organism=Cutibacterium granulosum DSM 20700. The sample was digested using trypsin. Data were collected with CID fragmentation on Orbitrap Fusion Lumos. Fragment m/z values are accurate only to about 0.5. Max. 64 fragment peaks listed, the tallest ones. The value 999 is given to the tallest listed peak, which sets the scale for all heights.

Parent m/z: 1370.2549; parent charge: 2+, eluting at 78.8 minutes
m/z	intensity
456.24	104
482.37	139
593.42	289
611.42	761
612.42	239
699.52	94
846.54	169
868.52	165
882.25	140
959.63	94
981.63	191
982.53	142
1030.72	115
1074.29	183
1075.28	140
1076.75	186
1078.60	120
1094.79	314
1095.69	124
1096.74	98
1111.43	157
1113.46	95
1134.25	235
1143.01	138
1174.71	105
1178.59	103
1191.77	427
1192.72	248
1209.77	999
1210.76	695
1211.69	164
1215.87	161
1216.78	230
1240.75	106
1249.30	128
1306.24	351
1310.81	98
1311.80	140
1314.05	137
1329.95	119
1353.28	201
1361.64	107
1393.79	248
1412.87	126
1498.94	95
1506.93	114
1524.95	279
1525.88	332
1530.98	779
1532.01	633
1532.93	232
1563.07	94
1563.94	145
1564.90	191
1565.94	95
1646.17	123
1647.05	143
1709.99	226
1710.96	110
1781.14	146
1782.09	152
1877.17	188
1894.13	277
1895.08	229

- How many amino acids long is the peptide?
  25 residues long.

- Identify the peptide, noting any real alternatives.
  ELRPDGSILLDTTLGQAIFNEVLPK
Estimated probability: 99%

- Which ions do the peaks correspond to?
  [(1209.77, "b11"), (1530.98, "y14"), (611.42, "b5"), (1210.76, "b11 isotope"), (1532.01, "y14 isotope"), (1191.77, "b11-H2O"), (1525.88, "b14 isotope"), (1094.79, "b10"), (593.42, "b5-H2O"), (1524.95, "b14"), (1894.13, "b18"), (1393.79, "b13-H2O"), (612.42, "b5 isotope"), (1895.08, "b18 isotope"), (1709.99, "b16"), (981.63, "b9"), (1564.90, "b15-NH3"), (1877.17, "b18-NH3"), (1076.75, "b10-H2O"), (846.54, "y7"), (868.52, "b8"), (1215.87, "y11"), (1782.09, "b17 isotope"), (1781.14, "b17"), (1563.94, "b15-H2O"), (982.53, "b9 isotope"), (1311.80, "y12-NH3"), (1412.87, "y13-NH3"), (1095.69, "b10 isotope"), (1030.72, "y9"), (1506.93, "b14-H2O"), (1710.96, "b16 isotope"), (1361.64, "precursor-H2O^2+"), (1310.81, "b12"), (1565.94, "b15-NH3 isotope"), (699.52, "y6"), (959.63, "y8")]